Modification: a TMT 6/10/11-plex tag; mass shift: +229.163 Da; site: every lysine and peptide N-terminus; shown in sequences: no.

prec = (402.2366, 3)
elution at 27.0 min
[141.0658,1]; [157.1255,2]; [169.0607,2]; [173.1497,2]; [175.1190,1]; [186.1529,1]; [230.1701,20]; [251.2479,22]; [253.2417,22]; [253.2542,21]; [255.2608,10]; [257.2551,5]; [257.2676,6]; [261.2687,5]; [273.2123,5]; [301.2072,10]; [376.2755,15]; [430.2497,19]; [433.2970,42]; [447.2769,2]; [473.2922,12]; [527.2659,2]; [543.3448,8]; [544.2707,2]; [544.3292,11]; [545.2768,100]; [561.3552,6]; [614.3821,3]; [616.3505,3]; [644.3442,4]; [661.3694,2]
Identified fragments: 376.28 [y1], 433.30 [y2], 561.36 [y3], 301.21 [b1], 430.25 [b2], 545.28 [b3], 644.34 [b4], 543.34 [y3-H2O], 544.33 [y3-NH3], 527.27 [b3-H2O], 273.21 [a1], 616.35 [a4], 230.17 [cleaved tag]
Sequence: AEDVQGK
Assignment confidence: very strong
PTMs: only the fixed ones | Mass error: +1.2 ppm | Share of listed intensity explained: 67% | Cleavages seen: 6 of 6 | Stretches of unproven order: none

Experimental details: The sample was taken from Lathyrus oleraceus subsp. oleraceus. Sample details: material: seed protein isolate. Protease used: trypsin. The data come from Q Exactive.